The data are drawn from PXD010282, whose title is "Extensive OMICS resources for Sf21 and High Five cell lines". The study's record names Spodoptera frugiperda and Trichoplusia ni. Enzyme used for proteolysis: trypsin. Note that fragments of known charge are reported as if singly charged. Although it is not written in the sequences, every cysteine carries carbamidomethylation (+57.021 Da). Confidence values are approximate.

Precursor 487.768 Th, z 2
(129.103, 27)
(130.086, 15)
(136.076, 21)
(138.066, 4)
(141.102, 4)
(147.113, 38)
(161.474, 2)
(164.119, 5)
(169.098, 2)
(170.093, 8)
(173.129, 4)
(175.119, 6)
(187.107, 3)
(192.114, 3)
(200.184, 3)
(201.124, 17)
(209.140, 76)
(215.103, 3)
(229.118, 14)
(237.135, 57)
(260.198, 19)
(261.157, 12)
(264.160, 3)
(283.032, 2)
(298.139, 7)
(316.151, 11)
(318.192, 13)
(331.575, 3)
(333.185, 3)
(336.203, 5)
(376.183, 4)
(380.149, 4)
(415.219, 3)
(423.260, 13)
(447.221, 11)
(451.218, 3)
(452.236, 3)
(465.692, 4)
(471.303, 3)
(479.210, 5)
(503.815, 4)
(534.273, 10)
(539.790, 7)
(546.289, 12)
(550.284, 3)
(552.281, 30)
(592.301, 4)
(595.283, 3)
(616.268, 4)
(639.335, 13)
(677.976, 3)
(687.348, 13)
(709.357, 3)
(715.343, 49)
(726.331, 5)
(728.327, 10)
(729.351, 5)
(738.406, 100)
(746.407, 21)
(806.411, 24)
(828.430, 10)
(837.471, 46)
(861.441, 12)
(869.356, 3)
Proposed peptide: HVVSEYLK
Estimated probability: 0.99
Formula: C45H71N11O13
Explained intensity: 71%
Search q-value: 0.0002
Neutral mass: 973.521 Da
Labelled peaks:
147.113,y1
260.198,y2
423.260,y3
639.335,y5
738.406,y6
837.471,y7
237.135,b2
336.203,b3
552.281,b5
715.343,b6
828.430,b7
129.103,y1-H2O
130.086,y1-NH3
318.192,b3-H2O
534.273,b5-H2O
209.140,a2
687.348,a6
169.098,int. VS-H2O
187.107,int. VS
298.139,int. VSE-H2O
316.151,int. VSE
380.149,int. SEY
415.219,int. VVSE
479.210,int. VSEY
136.076,immonium Y